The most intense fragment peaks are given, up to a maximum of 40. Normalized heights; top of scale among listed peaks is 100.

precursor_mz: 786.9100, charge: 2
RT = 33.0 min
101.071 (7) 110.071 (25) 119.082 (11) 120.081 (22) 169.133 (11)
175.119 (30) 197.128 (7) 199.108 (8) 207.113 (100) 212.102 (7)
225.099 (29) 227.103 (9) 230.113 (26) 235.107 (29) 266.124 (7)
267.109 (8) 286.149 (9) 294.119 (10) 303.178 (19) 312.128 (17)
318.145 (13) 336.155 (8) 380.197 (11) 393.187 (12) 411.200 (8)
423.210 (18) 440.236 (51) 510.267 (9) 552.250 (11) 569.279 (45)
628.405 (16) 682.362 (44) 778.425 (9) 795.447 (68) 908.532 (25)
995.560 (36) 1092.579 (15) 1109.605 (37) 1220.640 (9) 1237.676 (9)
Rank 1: SFTQNSILIEHQR (0.99)
Mods: none; Elemental formula: C68H109N21O22; Theoretical neutral mass: 1571.8056 Da; Intensity explained: 80%; Precursor neutral mass: 1571.805 Da
Peak identities: y1 175.119, y2 303.178, y3 440.236, y4 569.279, y5 682.362, y6 795.447, y7 908.532, y8 995.560, y9 1109.605, b2 235.107, b3 336.155, y2-NH3 286.149, y3-NH3 423.210, y4-NH3 552.250, y6-NH3 778.425, y9-NH3 1092.579, y10-NH3 1220.640, b3-H2O 318.145, a2 207.113, int TQ-H2O 212.102, int TQ 230.113, int HQ 266.124, int EH 267.109, imm Q 101.071, imm H 110.071, imm F 120.081
Further peaks fit a co-eluting peptide: SHSVVQQPESPVYVGHPVSVVK, charge 3, m/z 787.08; its peaks: b2 225.099, b3 312.128, b4 411.200, b5 510.267, y6 628.405

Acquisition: Conditions of this sample: run type: standard. These are HCD spectra. These are synthetic peptides, not a digest.